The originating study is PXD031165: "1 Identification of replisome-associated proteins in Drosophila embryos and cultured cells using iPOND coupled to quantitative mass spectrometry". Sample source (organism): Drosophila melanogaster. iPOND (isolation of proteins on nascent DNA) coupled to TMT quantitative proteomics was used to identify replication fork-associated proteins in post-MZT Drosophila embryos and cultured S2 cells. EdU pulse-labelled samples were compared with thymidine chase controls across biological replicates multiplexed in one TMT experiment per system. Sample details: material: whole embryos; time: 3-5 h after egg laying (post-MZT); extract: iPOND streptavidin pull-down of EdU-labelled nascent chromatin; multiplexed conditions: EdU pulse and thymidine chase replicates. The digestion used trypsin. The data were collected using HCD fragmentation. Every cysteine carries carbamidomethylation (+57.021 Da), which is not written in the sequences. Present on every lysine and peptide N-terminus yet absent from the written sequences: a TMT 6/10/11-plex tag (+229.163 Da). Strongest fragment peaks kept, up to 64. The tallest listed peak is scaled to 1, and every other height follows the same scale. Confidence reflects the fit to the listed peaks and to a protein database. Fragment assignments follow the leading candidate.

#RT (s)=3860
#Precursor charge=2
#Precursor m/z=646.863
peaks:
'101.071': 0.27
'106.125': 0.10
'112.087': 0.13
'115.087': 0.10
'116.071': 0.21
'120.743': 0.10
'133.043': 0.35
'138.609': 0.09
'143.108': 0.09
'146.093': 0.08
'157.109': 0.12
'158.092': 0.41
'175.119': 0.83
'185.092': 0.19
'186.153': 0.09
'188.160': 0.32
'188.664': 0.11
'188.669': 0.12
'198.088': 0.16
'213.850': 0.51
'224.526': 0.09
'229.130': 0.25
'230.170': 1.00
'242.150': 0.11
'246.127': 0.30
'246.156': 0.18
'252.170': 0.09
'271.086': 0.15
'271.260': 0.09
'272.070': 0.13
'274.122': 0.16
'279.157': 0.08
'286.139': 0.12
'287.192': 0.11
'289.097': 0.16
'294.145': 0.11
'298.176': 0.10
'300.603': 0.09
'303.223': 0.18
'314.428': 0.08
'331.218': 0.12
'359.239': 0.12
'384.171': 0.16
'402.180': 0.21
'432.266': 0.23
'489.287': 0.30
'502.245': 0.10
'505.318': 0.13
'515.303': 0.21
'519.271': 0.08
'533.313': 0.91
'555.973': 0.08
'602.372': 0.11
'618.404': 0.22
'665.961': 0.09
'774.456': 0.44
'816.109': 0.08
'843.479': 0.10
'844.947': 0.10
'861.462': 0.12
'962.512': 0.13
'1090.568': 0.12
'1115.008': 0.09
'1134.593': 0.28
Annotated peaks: 175.12 -> y1 +R | 246.16 -> y2 +A | 359.24 -> y3 +L | 519.27 -> y4 +C | 861.46 -> y7 +TIQ | 962.51 -> y8 +T | 331.22 -> b1 +T | 432.27 -> b2 +T | 533.31 -> b3 +T | 774.46 -> b5 +IQ | 157.11 -> y1-18 | 158.09 -> y1-17 | 229.13 -> y2-17 | 502.25 -> y4-17 | 515.30 -> b3-18 | 303.22 -> a1 | 505.32 -> a3 | 402.18 -> int. IQC | 101.07 -> imm(Q) | 112.09 -> imm(R-17) | 133.04 -> imm(C(cam)) | 230.17 -> whole tag
Interpretation: TTTIQCLAR, 99%
Chemical formula: C51[13C]4H98N15[15N]O17S
Intensity explained: 52%
Bond coverage: 7 of 8
Protein match: Replication factor C subunit 2 (RfC4, P53034)
Protein positions: 63-71
Protein's organism: Drosophila melanogaster
Measured neutral mass: 1291.711 Da